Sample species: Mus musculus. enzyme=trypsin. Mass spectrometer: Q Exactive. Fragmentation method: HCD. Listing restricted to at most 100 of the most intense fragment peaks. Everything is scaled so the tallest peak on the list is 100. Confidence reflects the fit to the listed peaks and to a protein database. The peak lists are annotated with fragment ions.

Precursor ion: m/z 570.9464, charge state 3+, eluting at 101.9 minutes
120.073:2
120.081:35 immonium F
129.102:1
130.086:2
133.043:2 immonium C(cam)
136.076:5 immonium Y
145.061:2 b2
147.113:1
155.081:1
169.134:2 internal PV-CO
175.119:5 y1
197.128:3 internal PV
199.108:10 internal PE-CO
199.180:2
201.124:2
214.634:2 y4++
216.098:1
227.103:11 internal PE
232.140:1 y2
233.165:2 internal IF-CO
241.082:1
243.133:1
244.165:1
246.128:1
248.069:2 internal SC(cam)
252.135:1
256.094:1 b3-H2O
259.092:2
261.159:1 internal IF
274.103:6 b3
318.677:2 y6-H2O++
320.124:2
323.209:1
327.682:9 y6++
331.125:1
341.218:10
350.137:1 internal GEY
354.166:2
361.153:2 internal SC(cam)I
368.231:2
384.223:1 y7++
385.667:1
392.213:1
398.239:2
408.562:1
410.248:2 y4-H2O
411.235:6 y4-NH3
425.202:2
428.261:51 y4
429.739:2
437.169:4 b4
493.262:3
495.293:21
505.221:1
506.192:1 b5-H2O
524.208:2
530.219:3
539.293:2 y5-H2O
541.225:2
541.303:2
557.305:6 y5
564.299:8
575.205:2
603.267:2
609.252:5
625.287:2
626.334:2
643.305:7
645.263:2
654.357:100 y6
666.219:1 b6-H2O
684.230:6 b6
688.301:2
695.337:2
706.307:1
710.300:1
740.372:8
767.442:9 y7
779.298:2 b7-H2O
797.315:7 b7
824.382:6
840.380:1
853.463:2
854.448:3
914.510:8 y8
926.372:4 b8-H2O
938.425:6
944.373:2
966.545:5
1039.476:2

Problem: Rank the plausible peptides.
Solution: SGEYSC(cam)IFLPEPVGR - high, 99%

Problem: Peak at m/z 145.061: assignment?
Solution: The peak at m/z 145.061 is assigned to b2, which represents the first 2 residues (SG), charge 1+.